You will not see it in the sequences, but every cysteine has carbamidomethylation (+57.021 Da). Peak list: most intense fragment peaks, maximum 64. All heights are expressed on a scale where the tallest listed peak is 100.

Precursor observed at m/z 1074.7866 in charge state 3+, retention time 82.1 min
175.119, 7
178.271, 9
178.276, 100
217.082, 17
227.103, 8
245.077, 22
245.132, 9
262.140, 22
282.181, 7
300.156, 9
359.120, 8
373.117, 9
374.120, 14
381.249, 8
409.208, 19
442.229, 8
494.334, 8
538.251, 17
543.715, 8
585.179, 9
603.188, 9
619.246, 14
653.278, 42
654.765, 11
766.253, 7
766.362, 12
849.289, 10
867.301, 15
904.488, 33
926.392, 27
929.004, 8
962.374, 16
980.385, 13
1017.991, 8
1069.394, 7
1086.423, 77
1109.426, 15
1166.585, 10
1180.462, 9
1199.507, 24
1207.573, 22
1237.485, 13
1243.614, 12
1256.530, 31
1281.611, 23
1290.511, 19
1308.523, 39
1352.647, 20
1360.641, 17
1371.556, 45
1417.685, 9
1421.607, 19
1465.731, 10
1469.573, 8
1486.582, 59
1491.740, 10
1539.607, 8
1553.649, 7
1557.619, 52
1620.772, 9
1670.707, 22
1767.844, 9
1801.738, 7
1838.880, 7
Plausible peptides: {"DEEGGDYTIEAGALMLADN(deam)GICCIDEFDK": "99%"}
PTMs: deamidation on N19
Formula: C134H204N32O54S3
Precursor error: +0.5 ppm
Explained intensity: 65%
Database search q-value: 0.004
Source protein: DNA replication licensing factor MCM6 (MCM6, P53091)
Location: 615-643
Observed mass: 3221.338 Da
Peak identities: 217.082 is a2, 245.077 is b2, 245.132 is internal LM, 262.140 is y2, 300.156 is internal LAD, 359.120 is internal EGGD, 374.120 is b3, 409.208 is y3, 538.251 is y4, 543.715 is y8 2+, 585.179 is b6-H2O, 603.188 is b6, 653.278 is y5, 766.253 is b7, 766.362 is y6, 849.289 is b8-H2O, 867.301 is b8, 926.392 is y7, 962.374 is b9-H2O, 980.385 is b9, 1069.394 is y8-NH3, 1086.423 is y8, 1109.426 is b10, 1180.462 is b11, 1199.507 is y9, 1237.485 is b12, 1256.530 is y10, 1290.511 is b13-H2O, 1308.523 is b13, 1371.556 is y11, 1421.607 is b14, 1486.582 is y12, 1539.607 is y13-H2O, 1557.619 is y13, 1670.707 is y14, 1801.738 is y15

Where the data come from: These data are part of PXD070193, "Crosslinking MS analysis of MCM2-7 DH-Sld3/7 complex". The sample was sourced from Saccharomyces cerevisiae. The sample: run type: fraction series; material: purified MCM2-7 double hexamer-Sld3/Sld7 protein complex; treatment: BS3 crosslinking; dose: 5 mM BS3; extract: tryptic peptides, size exclusion enriched crosslinked peptides; fraction: SEC fraction 6. The digesting enzyme was trypsin. Run on Orbitrap Fusion Lumos.